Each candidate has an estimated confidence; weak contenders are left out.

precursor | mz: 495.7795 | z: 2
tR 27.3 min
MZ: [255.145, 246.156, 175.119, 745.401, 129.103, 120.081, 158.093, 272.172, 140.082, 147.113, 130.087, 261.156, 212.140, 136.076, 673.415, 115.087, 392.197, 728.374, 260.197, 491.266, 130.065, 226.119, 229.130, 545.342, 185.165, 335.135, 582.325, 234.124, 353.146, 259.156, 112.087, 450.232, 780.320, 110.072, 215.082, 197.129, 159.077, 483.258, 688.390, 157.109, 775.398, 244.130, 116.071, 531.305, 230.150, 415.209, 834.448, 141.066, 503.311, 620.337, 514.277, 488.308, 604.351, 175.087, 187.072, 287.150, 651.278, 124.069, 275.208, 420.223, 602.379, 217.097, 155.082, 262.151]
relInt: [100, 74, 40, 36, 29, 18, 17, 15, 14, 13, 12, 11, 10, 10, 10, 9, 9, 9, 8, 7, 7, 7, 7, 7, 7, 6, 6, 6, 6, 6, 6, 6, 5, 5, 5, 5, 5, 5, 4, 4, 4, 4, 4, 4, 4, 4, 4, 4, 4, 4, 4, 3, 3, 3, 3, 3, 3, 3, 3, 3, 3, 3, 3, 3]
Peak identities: y1+ at 175.119, y2+ at 246.156, y7+ at 834.448, b4+ at 531.305, b6+ at 745.401, y1-H2O+ at 157.109, y1-NH3+ at 158.093, y2-NH3+ at 229.130, b2-NH3+ at 287.150, b3-NH3+ at 415.209, b4-NH3+ at 514.277, b6-NH3+ at 728.374, a4+ at 503.311, imm(R-NH3) at 112.087, imm(F) at 120.081
Leading candidate: RFQVVDAR
Assignment confidence: confident
Modified residues: none
Monoisotopic mass: 989.5407 Da
Precursor mass error: +3.8 ppm
Share of listed intensity explained: 36%
Bonds covered: 4 of 7
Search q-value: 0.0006
Species: Mus musculus

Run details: Species sampled: Mus musculus. AT2 cells isolated, proteins extracted by MPLEx, reduced, alkylated, trypsin digested, C18 desalted; nanoLC (70 cm C18) on Q Exactive HF-X, data-dependent HCD, label-free. Recorded for this sample: strain: C57BL/6J; material: isolated lung alveolar type 2 cells; genotype: Sftpc I73T knock-in (I73T/CreERT). Proteolysis: trypsin. These are HCD spectra.